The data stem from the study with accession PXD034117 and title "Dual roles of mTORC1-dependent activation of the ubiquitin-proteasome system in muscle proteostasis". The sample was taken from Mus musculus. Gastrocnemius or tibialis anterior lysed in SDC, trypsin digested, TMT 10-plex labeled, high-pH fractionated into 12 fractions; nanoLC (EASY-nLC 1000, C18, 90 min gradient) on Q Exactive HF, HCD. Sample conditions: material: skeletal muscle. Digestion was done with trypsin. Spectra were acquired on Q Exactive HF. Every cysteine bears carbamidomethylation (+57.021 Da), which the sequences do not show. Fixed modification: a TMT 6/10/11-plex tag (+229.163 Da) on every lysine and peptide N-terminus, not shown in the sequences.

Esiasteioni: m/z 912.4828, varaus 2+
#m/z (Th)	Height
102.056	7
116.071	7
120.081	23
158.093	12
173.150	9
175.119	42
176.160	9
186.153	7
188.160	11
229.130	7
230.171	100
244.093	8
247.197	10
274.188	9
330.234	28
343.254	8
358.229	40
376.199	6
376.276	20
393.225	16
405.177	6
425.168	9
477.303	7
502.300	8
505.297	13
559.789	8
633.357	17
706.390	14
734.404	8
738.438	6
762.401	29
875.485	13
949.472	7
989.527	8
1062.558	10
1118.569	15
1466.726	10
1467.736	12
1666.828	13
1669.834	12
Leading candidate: QFQELNELAEFAR
Probability correct: 99%
Next best: none
Backbone bonds with an ion: 9 of 12
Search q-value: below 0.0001
Species: Mus musculus
Precursor neutral mass: 1822.951 Da
Ions assigned: 230.171 = tag ion; 175.119 = y1; 358.229 = b1; 762.401 = b4; 330.234 = a1; 120.081 = imm. F; 633.357 = b3; 393.225 = y3; 1118.569 = b7; 706.390 = y6; 505.297 = b2; 875.485 = b5; 158.093 = y1-NH3; 1467.736 = y12 M+1; 1062.558 = y9; 1466.726 = y12; 734.404 = a4; 989.527 = b6; 244.093 = int(NE); 102.056 = imm. E; 477.303 = a2; 229.130 = y2-NH3; 949.472 = y8; 405.177 = int(FQE); 376.199 = y3-NH3